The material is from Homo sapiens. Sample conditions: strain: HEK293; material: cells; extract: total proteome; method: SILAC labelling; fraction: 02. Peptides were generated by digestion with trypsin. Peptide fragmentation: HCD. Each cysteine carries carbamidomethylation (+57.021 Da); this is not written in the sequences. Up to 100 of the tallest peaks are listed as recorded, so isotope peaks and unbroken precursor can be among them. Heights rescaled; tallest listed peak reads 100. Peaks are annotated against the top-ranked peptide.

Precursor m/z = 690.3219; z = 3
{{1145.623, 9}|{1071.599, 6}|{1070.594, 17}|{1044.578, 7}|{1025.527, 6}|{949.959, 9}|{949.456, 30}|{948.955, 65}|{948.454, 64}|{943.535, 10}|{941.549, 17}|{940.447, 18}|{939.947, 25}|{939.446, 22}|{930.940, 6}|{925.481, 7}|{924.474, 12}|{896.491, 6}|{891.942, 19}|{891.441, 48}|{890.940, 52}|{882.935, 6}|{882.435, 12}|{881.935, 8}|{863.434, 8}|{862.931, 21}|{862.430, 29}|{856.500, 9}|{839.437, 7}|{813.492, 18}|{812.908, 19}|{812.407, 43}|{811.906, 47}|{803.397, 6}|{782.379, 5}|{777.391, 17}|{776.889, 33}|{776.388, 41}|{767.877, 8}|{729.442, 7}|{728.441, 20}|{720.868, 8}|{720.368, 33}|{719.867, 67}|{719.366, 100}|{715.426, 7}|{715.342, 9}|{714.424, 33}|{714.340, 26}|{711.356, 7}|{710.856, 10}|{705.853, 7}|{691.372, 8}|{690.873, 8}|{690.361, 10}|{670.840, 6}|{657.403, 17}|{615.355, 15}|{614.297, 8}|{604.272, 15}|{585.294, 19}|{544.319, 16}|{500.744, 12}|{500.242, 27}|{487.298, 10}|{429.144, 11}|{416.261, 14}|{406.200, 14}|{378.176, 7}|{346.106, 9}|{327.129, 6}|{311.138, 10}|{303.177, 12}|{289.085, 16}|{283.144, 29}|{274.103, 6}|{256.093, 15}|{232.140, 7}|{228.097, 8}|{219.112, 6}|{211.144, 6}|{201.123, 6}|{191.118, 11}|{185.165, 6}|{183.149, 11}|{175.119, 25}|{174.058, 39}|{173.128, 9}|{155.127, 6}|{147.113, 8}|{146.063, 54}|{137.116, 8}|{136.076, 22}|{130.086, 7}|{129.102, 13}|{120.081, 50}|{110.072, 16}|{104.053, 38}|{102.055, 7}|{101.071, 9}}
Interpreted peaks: 175.119: y_1, 585.294: y_4, 714.340: y_5, 500.242: y_7++, 614.297: y_9++, 670.840: y_10++, 719.366: y_11++, 776.388: y_12++, 811.906: y_13++, 862.430: y_14++, 890.940: y_15++, 710.856: y_11-NH3++, 767.877: y_12-NH3++, 803.397: y_13-NH3++, 881.935: y_15-H2O++, 882.435: y_15-NH3++, 939.446: y_16-NH3++, 102.055: immonium E, 104.053: immonium M, 110.072: immonium H, 500.744: y_7++ M+1, 711.356: y_11-NH3++ M+1, 715.342: y_5 M+1, 719.867: y_11++ M+1, 720.368: y_11++ M+2, 720.868: y_11++ M+3, 776.889: y_12++ M+1, 777.391: y_12++ M+2, 812.407: y_13++ M+1, 812.908: y_13++ M+2, 862.931: y_14++ M+1, 863.434: y_14++ M+2, 882.935: y_15-NH3++ M+1, 891.441: y_15++ M+1, 891.942: y_15++ M+2, 939.947: y_16-NH3++ M+1, 940.447: y_16-NH3++ M+2
Peptide matches: {"(+43.01)-MNGTANPLLDREEHCLR": 0.90}
PTMs: carbamylation on the N-terminus; Molecular formula: C83H137N29O29S2; Mass error: -6.7 ppm; Explained intensity: 50%; From protein: ELL-associated factor 1 (EAF1, Q96JC9); Residues the ladder does not order: M1-N2, L9-D10, R11-E12, H14-L16
Likely also present: GERELEPITTSQALQIAGR, charge 3, m/z 690.37; its peaks: 232.140: y_2, 303.177: y_3, 416.261: y_4, 544.319: y_5, 657.403: y_6, 728.441: y_7, 856.500: y_8, 924.474: b_8, 943.535: y_9, 1025.527: b_9, 1044.578: y_10, 1145.623: y_11